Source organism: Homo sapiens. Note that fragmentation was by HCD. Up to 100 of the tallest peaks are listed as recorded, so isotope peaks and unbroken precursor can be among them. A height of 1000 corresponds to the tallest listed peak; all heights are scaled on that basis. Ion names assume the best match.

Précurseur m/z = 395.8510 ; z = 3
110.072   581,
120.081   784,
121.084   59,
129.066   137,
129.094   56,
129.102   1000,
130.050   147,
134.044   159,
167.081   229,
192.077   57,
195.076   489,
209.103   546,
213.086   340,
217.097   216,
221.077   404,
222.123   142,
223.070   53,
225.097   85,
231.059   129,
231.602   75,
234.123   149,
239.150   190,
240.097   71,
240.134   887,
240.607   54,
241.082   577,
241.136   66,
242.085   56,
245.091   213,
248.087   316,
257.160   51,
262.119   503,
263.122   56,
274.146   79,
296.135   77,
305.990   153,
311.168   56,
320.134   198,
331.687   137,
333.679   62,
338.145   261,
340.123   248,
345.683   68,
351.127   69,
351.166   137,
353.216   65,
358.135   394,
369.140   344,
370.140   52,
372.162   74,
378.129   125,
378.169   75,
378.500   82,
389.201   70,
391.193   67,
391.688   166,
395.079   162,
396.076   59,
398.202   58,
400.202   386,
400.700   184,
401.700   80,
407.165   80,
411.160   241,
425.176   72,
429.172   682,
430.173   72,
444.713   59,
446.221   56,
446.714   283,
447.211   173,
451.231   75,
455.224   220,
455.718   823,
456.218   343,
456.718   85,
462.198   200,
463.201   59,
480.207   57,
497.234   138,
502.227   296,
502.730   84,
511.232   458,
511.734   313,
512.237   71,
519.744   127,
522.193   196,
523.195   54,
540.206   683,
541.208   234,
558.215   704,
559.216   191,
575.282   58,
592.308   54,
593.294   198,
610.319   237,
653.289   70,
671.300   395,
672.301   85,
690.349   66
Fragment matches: y1 +D = 134.044, y2 +S = 221.077, y3 +H = 358.135, y4 +A = 429.172, y5 +E = 558.215, y6 +L = 671.300, y7 2+ +K = 400.202, y3-H2O = 340.123, y4-H2O = 411.160, y5-H2O = 540.206, y6-H2O = 653.289, y7-H2O 2+ = 391.193, y7-NH3 2+ = 391.688, y8-H2O 2+ = 455.224, y8-NH3 2+ = 455.718, y9-H2O 2+ = 519.744, b2-H2O = 241.082, b3-H2O = 369.140, b4-H2O = 497.234, b5-H2O = 610.319, int(AHS) = 296.135, int(EAH-H2O) = 320.134, int(EAH) = 338.145, int(EAHS) = 425.176, int(LEAH) = 451.231, immonium H = 110.072, b2-H2O isotope = 242.085, b3-H2O isotope = 370.140, y7 2+ isotope = 400.700, y4 isotope = 430.173, y8-NH3 2+ isotope = 456.218, y8-NH3 2+ 2nd isotope = 456.718, y5-H2O isotope = 541.208, y5 isotope = 559.216, y6 isotope = 672.301
Putative peptide: EEQKLEAHSD
Reliability: almost certain, 99%
PTMs: none
Monoisotopic mass: 1184.5309 Da
Cleavages seen: 7 of 9
From protein: Protein SEC13 homolog (SEC13, P55735)
Location: 204-213
Precursor neutral mass: 1184.531 Da
Order not shown by the fragments: E1-Q3